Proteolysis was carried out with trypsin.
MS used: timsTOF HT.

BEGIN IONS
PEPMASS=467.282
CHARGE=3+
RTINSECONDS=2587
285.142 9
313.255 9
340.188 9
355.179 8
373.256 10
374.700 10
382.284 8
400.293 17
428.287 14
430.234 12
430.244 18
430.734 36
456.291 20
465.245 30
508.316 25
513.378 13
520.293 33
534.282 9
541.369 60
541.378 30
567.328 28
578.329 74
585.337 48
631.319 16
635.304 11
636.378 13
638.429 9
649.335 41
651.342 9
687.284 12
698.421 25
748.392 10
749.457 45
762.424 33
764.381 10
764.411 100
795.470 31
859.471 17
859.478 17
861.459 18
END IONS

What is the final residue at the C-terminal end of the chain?
The residue is arginine (R).

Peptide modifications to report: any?
Yes. Modification list: oxidation on M9.

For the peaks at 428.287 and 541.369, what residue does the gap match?
That is a gap of 113.082, so it matches leucine or isoleucine (L/I) (residue mass 113.084).

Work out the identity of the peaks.
373.256 is y3 +VVR, 520.293 is y4 +M[Oxidation], 649.335 is y5 +E, 762.424 is y6 +L, 859.471 is y7 +P, 430.244 is y7++, 636.378 is y11++, 428.287 is b4, 541.369 is b5 +I, 638.429 is b6 +P, 456.291 is y4-CH4SO, 585.337 is y5-CH4SO, 631.319 is y5-H2O, 698.421 is y6-CH4SO, 795.470 is y7-CH4SO, 578.329 is y10-NH3++, 400.293 is a4, 513.378 is a5, 340.188 is internal PLE

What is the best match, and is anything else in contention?
KVSIIPLEM[Oxidation]VVR
Posterior probability: 99%

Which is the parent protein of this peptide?
Phosphoribosylaminoimidazole-succinocarboxamide synthase (purC, A0A3M7TIC6), residues 83 to 94.